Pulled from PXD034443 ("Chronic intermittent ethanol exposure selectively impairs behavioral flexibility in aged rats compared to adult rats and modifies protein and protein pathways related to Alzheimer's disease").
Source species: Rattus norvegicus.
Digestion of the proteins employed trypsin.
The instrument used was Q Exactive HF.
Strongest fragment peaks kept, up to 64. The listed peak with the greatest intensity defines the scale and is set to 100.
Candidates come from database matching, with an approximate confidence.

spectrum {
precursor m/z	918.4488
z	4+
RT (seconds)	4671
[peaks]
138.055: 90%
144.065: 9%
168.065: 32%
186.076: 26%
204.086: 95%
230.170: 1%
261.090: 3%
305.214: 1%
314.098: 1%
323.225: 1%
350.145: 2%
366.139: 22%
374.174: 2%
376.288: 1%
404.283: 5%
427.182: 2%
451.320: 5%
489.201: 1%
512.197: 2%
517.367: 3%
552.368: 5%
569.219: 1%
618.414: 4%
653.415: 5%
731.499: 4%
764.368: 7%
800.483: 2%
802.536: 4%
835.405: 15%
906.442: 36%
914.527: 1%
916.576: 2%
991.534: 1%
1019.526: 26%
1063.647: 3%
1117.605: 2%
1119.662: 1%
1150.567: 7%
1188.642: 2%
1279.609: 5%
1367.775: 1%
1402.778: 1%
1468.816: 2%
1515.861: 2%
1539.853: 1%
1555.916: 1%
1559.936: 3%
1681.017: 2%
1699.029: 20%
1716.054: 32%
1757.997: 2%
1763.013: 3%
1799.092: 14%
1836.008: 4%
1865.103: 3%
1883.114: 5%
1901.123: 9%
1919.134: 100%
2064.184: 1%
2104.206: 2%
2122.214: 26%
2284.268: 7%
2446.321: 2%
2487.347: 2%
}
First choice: [TMTpro]-VLTLANFTTK[TMTpro] carrying about 1955 Da of N-glycan of unsettled composition
Chance of being right: 90%
Measured neutral mass: 3669.766 Da
Fragment assignments: 451.320 y1, 552.368 y2, 653.415 y3, 800.483 y4, 914.527 y5, 404.283 b1, 517.367 b2, 618.414 b3, 731.499 b4, 802.536 b5, 916.576 b6, 1063.647 b7, 376.288 a1, 138.055 ox HexNAc fragment, 144.065 ox HexNAc fragment, 168.065 ox HexNAc-2H2O, 186.076 ox HexNAc-H2O, 204.086 ox HexNAc, 366.139 ox HexHexNAc, 1716.054 Y0, 1919.134 Y1, 2122.214 Y2, 2284.268 Y3, 2446.321 Y4, 305.214 intact tag